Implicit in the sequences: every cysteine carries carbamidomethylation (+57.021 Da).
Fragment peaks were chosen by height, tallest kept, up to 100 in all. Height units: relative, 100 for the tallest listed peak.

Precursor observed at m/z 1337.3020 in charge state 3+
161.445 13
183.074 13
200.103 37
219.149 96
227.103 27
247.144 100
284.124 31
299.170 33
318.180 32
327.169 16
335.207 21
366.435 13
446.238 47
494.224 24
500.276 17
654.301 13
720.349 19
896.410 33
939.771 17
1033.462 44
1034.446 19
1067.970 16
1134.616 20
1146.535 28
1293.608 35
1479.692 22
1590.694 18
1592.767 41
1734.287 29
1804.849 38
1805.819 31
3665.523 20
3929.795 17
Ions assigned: 327.169 (y6++); 896.410 (y8 +DQ); 1033.462 (y9 +H); 1146.535 (y10 +L); 1293.608 (y11 +F); 1479.692 (y12 +W); 1592.767 (y13 +L); 1804.849 (y15 +PD); 1067.970 (y18++ +TDN); 247.144 (b2 +FV); 318.180 (b3 +A); 446.238 (b4 +Q); 219.149 (a2); 200.103 (internal AQ); 227.103 (internal PE); 284.124 (internal GPE); 299.170 (internal VAQ)
Best match: FVAQVGPEIEQFSIENSTDNPDLWFLHDQNSSAFK (confidence 90%)
Modifications: none | Molecular formula: C181H261N45O59 | Error: +0.9 ppm | Share of listed intensity explained: 69% | Bond coverage: 12 of 34 | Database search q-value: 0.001 | Source protein: SURP and G-patch domain-containing protein 2 (SUGP2, Q8IX01) | Protein positions: 794-828 | Taxon: Homo sapiens

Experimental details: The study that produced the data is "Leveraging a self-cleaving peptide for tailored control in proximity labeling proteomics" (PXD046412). The sample under study is from Homo sapiens. The study tests a T2A self-cleaving peptide and a non-cleavable mutant as matched controls for TurboID proximity labeling, so that the protein of interest is present in both experimental and control setups. It is applied to find interactors of the glucocorticoid receptor and the SARS-CoV-2 nucleocapsid and NSP7 proteins in doxycycline-inducible human cells. Recorded for this sample: material: cells; extract: streptavidin pull-down of biotinylated proteins. Digestion: trypsin. Instrument | Q Exactive HF. Processing: isotope clusters collapsed and converted to charge 1; other peaks left as measured.